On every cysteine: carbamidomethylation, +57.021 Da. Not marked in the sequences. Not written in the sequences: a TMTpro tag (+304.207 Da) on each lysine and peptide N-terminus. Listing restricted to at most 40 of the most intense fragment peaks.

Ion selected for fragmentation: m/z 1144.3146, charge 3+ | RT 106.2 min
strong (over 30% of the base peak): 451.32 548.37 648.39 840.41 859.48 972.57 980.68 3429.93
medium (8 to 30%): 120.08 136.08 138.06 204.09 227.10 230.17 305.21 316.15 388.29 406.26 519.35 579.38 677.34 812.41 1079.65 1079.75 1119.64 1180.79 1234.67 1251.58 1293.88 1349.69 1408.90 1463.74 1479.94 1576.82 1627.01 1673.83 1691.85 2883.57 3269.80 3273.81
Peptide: TLEPNLFDDNIDIFADLTVKPK - high, 99%
Molecular formula: C139[13C]21H255N29[15N]6O46
Calculated mass: 3429.9217 Da
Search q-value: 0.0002
Precursor neutral mass: 3429.922 Da
Order not fixed by the main ion series: P4-N5
Assignments:
| m/z | ion |
|---|---|
| 120.08 | immonium F |
| 227.10 | internal-EP |
| 305.21 | whole tag |
| 406.26 | b1 |
| 451.32 | y1 |
| 519.35 | b2 |
| 548.37 | y2 |
| 648.39 | b3 |
| 859.48 | b5 |
| 972.57 | b6 |
| 980.68 | y3 |
| 1079.75 | y4 |
| 1119.64 | b7 |
| 1180.79 | y5 |
| 1234.67 | b8 |
| 1293.88 | y6 |
| 1349.69 | b9 |
| 1408.90 | y7 |
| 1463.74 | b10 |
| 1479.94 | y8 |
| 1576.82 | b11 |
| 1627.01 | y9 |
| 1673.83 | b12-H2O |
| 1691.85 | b12 |
| 2883.57 | b20 |

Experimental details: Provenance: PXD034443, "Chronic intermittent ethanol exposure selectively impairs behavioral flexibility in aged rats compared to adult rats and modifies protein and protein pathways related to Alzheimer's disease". This one is from Rattus norvegicus. Conditions of this sample: material: hippocampus; time: young adult (8 weeks old at start); tmt mix: ethanol gavage and water gavage rats; fraction: 6. Proteins were subjected to digestion with trypsin. MS used: Q Exactive HF.